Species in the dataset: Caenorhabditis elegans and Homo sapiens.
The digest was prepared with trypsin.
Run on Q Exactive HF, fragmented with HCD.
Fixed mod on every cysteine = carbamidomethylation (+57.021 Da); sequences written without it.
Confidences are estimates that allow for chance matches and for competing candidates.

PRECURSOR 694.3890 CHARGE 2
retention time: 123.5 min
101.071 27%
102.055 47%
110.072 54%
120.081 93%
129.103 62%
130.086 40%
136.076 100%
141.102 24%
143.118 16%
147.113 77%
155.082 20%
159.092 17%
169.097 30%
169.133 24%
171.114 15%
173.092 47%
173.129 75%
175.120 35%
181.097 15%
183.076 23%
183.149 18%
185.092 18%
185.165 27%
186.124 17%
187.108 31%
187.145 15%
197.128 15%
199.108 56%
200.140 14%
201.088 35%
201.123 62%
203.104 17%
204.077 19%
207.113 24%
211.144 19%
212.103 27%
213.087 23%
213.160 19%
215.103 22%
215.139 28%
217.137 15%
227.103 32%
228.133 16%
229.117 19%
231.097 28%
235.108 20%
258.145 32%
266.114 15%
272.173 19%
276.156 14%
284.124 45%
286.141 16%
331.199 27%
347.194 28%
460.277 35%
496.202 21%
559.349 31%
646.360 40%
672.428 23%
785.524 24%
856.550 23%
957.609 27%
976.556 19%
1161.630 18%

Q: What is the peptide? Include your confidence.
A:
1) EATETALIVLAEK (99%)

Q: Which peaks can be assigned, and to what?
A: 147.113: y1, 276.156: y2, 347.194: y3, 460.277: y4, 559.349: y5, 672.428: y6, 785.524: y7, 856.550: y8, 957.609: y9, 201.088: b2, 129.103: y1-H2O, 130.086: y1-NH3, 258.145: y2-H2O, 183.076: b2-H2O, 284.124: b3-H2O, 102.055: a1, 173.092: a2

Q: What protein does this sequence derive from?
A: Calcium-transporting ATPase (sca-1, G5EEK8, Caenorhabditis elegans), residues 443 to 455.

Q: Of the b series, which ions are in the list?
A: b2.

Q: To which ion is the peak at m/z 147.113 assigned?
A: m/z 147.113 is y1: the last residue (K), charge 1+.